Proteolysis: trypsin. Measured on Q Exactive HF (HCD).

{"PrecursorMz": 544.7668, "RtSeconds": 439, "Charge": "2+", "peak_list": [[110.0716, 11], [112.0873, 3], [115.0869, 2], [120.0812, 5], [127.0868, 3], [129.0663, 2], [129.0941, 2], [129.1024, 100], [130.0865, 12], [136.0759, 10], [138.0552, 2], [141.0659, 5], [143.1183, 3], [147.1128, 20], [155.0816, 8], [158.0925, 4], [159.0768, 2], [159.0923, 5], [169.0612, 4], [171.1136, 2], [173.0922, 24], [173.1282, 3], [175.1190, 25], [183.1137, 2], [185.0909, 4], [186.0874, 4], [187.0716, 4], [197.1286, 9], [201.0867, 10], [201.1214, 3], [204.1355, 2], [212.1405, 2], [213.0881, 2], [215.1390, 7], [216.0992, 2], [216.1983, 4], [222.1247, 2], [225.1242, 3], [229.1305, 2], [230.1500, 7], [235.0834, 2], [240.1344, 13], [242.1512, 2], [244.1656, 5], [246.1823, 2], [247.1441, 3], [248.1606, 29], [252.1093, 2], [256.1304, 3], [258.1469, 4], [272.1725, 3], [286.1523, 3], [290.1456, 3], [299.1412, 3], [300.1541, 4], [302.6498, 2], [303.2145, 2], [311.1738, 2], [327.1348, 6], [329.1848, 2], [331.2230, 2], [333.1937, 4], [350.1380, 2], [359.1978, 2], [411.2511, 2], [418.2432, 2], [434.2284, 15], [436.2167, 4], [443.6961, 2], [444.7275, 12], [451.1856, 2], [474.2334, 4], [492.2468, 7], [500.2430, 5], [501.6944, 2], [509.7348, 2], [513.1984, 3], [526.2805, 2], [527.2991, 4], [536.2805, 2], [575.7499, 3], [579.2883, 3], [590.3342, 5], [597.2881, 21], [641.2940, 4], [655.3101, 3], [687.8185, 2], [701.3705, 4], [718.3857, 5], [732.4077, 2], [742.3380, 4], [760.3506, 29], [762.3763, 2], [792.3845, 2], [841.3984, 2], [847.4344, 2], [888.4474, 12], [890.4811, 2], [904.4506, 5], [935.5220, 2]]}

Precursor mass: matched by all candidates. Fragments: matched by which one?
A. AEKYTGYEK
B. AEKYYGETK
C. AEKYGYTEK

Candidate B: AEKYYGETK.

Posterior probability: 99%
Matched peaks: 129.1024 -> y1-H2O; 130.0865 -> y1-NH3; 136.0759 -> imm. Y; 147.1128 -> y1; 173.0922 -> a2; 201.0867 -> b2; 230.1500 -> y2-H2O; 248.1606 -> y2; 290.1456 -> y5-H2O²⁺; 311.1738 -> b3-H2O; 329.1848 -> b3; 350.1380 -> int YGE; 434.2284 -> y4; 436.2167 -> y7-NH3²⁺; 444.7275 -> y7²⁺; 451.1856 -> int YGET; 474.2334 -> b4-H2O; 492.2468 -> b4; 500.2430 -> y8-H2O²⁺; 513.1984 -> int YYGE; 597.2881 -> y5; 655.3101 -> b5; 742.3380 -> y6-H2O; 760.3506 -> y6; 888.4474 -> y7